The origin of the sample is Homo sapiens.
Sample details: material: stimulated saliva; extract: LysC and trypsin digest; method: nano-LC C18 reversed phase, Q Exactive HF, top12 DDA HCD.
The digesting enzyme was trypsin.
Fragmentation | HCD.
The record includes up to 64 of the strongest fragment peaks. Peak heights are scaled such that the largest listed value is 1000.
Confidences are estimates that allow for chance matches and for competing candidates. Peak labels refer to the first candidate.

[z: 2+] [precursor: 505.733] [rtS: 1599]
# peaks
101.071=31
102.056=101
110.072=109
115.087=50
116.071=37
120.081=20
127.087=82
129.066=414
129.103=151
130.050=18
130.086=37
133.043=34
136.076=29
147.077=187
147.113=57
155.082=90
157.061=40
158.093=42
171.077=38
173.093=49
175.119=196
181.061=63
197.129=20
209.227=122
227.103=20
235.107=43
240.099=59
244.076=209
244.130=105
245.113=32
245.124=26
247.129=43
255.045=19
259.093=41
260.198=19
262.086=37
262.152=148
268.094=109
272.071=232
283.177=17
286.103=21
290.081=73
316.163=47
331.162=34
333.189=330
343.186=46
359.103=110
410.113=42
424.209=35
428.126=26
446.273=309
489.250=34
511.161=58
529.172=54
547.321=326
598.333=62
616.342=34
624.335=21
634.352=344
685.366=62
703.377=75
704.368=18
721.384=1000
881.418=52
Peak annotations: y(1) at 175.119; y(2) at 262.152; y(3) at 333.189; y(4) at 446.273; y(5) at 547.321; y(6) at 634.352; y(7) at 721.384; y(8) at 881.418; b(2) at 290.081; y(1)-NH3 at 158.093; y(2)-NH3 at 245.124; y(3)-NH3 at 316.163; y(6)-H2O at 616.342; y(7)-H2O at 703.377; b(2)-H2O at 272.071; b(3)-H2O at 359.103; a(1) at 102.056; a(2) at 262.086; immonium C(cam) at 133.043
Interpretation: Q[+0.9840]C[+57.0215]SSTLASR
How sure: very strong
Modified residues: deamidation on Q1 and carbamidomethylation on C2
Elemental formula: C38H67N13O17S
Theoretical neutral mass: 1009.4499 Da
Matched intensity: 55%
Bonds covered: 8 of 8
Taxon: Homo sapiens
Observed mass: 1009.451 Da